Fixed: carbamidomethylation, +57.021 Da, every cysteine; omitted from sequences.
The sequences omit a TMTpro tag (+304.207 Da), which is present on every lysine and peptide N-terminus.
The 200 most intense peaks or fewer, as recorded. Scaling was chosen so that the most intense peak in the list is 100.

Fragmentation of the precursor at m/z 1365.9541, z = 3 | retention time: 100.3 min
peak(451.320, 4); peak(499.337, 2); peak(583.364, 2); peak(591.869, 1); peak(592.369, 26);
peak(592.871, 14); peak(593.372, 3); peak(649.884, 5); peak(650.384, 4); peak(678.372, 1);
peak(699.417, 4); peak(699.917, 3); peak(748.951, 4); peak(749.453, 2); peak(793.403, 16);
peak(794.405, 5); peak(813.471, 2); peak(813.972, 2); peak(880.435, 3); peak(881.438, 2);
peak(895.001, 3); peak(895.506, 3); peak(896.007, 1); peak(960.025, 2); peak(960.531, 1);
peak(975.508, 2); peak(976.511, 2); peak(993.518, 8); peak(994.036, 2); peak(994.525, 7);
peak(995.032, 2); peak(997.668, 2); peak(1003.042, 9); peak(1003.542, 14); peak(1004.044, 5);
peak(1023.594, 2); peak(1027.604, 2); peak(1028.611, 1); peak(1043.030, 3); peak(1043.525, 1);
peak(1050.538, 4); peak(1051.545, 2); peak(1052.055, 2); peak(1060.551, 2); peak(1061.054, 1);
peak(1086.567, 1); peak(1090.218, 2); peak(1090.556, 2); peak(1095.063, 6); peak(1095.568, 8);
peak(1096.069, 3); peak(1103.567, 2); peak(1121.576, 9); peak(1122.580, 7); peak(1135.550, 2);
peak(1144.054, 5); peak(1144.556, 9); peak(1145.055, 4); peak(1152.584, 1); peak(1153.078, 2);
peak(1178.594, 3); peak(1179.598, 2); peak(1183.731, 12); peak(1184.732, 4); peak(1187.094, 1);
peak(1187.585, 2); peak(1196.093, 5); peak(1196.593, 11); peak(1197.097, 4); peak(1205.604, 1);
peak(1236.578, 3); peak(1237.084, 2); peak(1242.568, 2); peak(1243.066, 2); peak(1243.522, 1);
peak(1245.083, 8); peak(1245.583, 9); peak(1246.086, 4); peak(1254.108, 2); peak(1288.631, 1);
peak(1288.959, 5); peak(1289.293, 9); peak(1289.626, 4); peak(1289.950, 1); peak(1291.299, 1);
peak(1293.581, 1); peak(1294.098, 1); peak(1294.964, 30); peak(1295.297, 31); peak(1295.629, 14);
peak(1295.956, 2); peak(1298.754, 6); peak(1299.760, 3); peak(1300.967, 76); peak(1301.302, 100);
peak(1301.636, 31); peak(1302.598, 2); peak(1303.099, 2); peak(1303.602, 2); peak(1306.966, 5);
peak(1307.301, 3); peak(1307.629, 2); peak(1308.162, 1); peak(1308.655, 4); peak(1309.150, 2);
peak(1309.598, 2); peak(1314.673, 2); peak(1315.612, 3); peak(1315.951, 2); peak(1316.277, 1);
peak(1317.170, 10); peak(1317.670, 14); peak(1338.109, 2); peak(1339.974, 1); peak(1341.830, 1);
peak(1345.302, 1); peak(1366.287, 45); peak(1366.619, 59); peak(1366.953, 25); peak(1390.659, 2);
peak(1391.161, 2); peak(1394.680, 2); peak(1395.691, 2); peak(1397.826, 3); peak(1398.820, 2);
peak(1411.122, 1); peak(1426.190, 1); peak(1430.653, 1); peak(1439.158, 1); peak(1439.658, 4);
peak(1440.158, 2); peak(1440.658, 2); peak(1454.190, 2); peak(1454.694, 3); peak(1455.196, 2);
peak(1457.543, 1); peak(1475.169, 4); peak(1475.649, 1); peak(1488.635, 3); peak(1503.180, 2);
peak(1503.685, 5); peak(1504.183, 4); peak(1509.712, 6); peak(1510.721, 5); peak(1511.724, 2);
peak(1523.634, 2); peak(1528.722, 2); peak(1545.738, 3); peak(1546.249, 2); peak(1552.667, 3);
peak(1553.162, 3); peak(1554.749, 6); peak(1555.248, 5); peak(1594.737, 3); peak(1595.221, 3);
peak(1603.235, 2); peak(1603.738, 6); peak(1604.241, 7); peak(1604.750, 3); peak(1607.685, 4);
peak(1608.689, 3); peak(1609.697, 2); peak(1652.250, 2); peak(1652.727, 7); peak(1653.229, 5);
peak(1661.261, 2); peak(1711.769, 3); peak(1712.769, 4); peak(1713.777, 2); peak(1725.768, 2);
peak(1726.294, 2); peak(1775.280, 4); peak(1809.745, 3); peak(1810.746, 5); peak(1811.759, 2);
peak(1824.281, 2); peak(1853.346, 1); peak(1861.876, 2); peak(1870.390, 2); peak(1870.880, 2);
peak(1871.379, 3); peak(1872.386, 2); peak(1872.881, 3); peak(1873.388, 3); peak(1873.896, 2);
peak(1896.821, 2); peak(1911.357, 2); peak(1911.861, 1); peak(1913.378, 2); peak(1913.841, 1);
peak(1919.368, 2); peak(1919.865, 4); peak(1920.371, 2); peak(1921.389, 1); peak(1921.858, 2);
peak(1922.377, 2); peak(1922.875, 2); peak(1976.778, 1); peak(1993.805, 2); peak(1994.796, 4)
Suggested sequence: SASQDSLGAGFS(+79.97)DSDS(+79.97)DSEYEVVDGENKK
Certainty: weak
Other contenders: SASQDSLGAGFS(+79.97)DSDSDS(+79.97)EYEVVDGENKK - weak
Measured neutral mass: 4094.840 Da
Matched peaks, assuming the first: y1 at 451.320, y3²⁺ at 499.337, y5-H2O²⁺ at 583.364, y5²⁺ at 592.369, y5²⁺ iso1 at 592.871, y5²⁺ iso2 at 593.372, y6²⁺ at 649.884, a4 at 650.384, b4 at 678.372, y7²⁺ at 699.417, y7²⁺ iso1 at 699.917, y8²⁺ at 748.951, y8²⁺ iso1 at 749.453, b5 at 793.403, b5 iso1 at 794.405, y9²⁺ at 813.471, y9²⁺ iso1 at 813.972, b6 at 880.435, b6 iso1 at 881.438, y10²⁺ at 895.001, y10²⁺ iso1 at 895.506, y10²⁺ iso2 at 896.007, b7-H2O at 975.508, b7-H2O iso1 at 976.511, b7 at 993.518, y12-H2O²⁺ at 994.036, b7 iso1 at 994.525, y3 at 997.668, y12²⁺ at 1003.042, y12²⁺ iso1 at 1003.542, y12²⁺ iso2 at 1004.044, b8 at 1050.538, b8 iso1 at 1051.545, y13²⁺ at 1060.551, y13²⁺ iso1 at 1061.054, y14-H3PO4²⁺ at 1095.063, y14-H3PO4²⁺ iso1 at 1095.568, y14-H3PO4²⁺ iso2 at 1096.069, b9-H2O at 1103.567, b9 at 1121.576, b9 iso1 at 1122.580, y14-NH3²⁺ at 1135.550, y14²⁺ at 1144.054, y14²⁺ iso1 at 1144.556, y14²⁺ iso2 at 1145.055, y15-H3PO4²⁺ at 1152.584, y15-H3PO4²⁺ iso1 at 1153.078, b10 at 1178.594, b10 iso1 at 1179.598, y5 at 1183.731, y5 iso1 at 1184.732, y16-H3PO4²⁺ at 1196.093, y16-H3PO4²⁺ iso1 at 1196.593, y16-H3PO4²⁺ iso2 at 1197.097, y16-NH3²⁺ at 1236.578, y16-NH3²⁺ iso1 at 1237.084, y16²⁺ at 1245.083, y16²⁺ iso1 at 1245.583, y16²⁺ iso2 at 1246.086, y17-H2O²⁺ at 1293.581, y6 at 1298.754, y6 iso1 at 1299.760, y17²⁺ at 1302.598, y17²⁺ iso1 at 1303.099, y17²⁺ iso2 at 1303.602, b12-H3PO4 at 1394.680, b12-H3PO4 iso1 at 1395.691, y7 at 1397.826, y7 iso1 at 1398.820, y20-H3PO4²⁺ at 1439.158, y20-H3PO4²⁺ iso1 at 1439.658, y20-H3PO4²⁺ iso2 at 1440.158, y20-H3PO4²⁺ iso3 at 1440.658, b12-NH3 at 1475.649, y22-H3PO4²⁺ at 1503.180, y22-H3PO4²⁺ iso1 at 1503.685, y22-H3PO4²⁺ iso2 at 1504.183, b13-H3PO4 at 1509.712, b13-H3PO4 iso1 at 1510.721, b13-H3PO4 iso2 at 1511.724, y24-H3PO4²⁺ at 1603.235, b13 at 1607.685, b13 iso1 at 1608.689, b13 iso2 at 1609.697, b15-H3PO4 at 1711.769, b15-H3PO4 iso1 at 1712.769, b15-H3PO4 iso2 at 1713.777, b15 at 1809.745, b15 iso1 at 1810.746, b15 iso2 at 1811.759, b17-H3PO4 at 1993.805, b17-H3PO4 iso1 at 1994.796

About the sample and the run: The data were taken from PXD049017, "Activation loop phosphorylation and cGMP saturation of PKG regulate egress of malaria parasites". Derived from Plasmodium falciparum 3D7. Sample conditions: strain: 3D7; material: schizonts; treatment: compound 2 for 2 h then washout for 15 min; extract: phosphopeptides (SMOAC TiO2 and Fe-NTA), high pH reversed-phase fraction; tmt mix: PKG-GFP control, pkg T695A and pkg T695E lines (rapamycin treated), 3 biological x 2 technical replicates; fraction: 4. Digest: trypsin. Instrument: Orbitrap Eclipse (fragmentation by CID).